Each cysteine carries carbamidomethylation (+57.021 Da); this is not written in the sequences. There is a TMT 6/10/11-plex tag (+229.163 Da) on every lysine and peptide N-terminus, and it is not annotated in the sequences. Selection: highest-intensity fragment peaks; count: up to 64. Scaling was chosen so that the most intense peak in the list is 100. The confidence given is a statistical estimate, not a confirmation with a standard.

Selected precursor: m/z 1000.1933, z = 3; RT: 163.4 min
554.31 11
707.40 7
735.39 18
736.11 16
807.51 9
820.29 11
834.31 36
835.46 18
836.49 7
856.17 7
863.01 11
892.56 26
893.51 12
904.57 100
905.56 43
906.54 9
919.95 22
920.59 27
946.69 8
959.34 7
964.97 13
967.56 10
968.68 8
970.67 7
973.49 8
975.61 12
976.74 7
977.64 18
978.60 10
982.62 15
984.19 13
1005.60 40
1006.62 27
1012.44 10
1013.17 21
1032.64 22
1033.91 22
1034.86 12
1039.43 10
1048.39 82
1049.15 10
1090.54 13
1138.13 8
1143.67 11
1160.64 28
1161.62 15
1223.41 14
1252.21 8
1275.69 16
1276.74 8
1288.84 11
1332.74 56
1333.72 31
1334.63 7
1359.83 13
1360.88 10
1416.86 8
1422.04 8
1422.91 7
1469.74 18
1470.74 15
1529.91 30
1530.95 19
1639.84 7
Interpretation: GYSGLQGLP[Oxidation]GLAGLHGDQGAPGPVGPAGPR
Match confidence: 0.70
Measured neutral mass: 2997.558 Da
Fragment matches: 554.31 -> y6, 707.40 -> b5, 735.39 -> y16^2, 807.51 -> y9, 834.31 -> b15^2, 856.17 -> y19^2, 892.56 -> b7, 893.51 -> b7 iso1, 904.57 -> y10, 905.56 -> y10 iso1, 919.95 -> b17^2, 975.61 -> y11, 976.74 -> y11 iso1, 977.64 -> a8, 984.19 -> b18^2, 1005.60 -> b8, 1006.62 -> b8 iso1, 1012.44 -> b19^2, 1032.64 -> y12, 1048.39 -> b20^2, 1143.67 -> y13-17, 1160.64 -> y13, 1161.62 -> y13 iso1, 1223.41 -> b24^2, 1275.69 -> y14, 1276.74 -> y14 iso1, 1288.84 -> b11, 1332.74 -> y15, 1333.72 -> y15 iso1, 1359.83 -> b12, 1360.88 -> b12 iso1, 1416.86 -> b13, 1469.74 -> y16, 1470.74 -> y16 iso1, 1529.91 -> b14, 1530.95 -> b14 iso1, 1639.84 -> y18

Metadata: Organism: Mus musculus. The digesting enzyme was trypsin. Fragmentation was carried out by CID, with Orbitrap Fusion Lumos as the instrument. MS2 resolution: low (0.5 m/z tolerance).